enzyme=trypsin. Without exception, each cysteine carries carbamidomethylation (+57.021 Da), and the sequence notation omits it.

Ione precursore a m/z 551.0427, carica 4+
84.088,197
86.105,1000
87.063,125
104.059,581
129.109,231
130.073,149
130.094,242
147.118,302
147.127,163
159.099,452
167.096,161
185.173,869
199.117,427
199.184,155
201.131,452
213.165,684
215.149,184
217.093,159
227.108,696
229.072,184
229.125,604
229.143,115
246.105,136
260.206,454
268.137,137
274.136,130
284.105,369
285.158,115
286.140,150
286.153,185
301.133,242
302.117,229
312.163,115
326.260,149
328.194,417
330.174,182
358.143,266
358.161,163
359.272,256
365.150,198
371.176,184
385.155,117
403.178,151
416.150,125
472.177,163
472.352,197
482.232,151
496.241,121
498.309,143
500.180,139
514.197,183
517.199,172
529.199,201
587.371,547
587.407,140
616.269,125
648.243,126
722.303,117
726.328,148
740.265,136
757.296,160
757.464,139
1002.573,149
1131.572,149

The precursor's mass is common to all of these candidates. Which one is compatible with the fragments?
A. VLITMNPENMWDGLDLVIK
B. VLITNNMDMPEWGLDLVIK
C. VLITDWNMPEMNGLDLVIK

Answer: C
Per candidate, the matched b and y ions number 7 for A, 7 for B and 9 for C.

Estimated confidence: 0.99
Marked peaks:
m/z 147.12: y_1
m/z 185.17: a_2
m/z 213.17: b_2
m/z 260.21: y_2
m/z 359.27: y_3
m/z 472.35: y_4
m/z 587.37: y_5
m/z 757.46: y_7
m/z 1002.57: y_9
m/z 1131.57: y_10